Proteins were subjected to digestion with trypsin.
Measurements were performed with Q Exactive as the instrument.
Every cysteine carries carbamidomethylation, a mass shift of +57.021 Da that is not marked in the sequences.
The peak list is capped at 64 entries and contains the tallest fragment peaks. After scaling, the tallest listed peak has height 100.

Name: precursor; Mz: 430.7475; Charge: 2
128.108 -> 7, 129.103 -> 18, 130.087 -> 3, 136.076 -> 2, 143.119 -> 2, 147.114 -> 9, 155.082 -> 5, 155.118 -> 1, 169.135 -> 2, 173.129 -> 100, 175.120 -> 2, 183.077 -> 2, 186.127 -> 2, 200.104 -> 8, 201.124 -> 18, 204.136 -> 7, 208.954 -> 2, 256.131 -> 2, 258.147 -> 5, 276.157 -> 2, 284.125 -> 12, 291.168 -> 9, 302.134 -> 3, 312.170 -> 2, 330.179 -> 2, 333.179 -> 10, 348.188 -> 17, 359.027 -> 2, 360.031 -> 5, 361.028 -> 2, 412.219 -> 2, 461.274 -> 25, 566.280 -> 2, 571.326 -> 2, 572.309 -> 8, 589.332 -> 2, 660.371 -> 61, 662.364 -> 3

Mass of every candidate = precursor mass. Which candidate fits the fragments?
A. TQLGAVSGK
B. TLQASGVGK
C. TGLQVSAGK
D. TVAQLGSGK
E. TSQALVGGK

Candidate D.

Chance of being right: 99%
Peak identities: y1 (147.114); y2 (204.136); y3 (291.168); y4 (348.188); y5 (461.274); y6 (589.332); y7 (660.371); b2 (201.124); y1-H2O (129.103); y1-NH3 (130.087); y4-H2O (330.179); y6-H2O (571.326); y6-NH3 (572.309); a2 (173.129); AQ internal (200.104); LGS internal (258.147)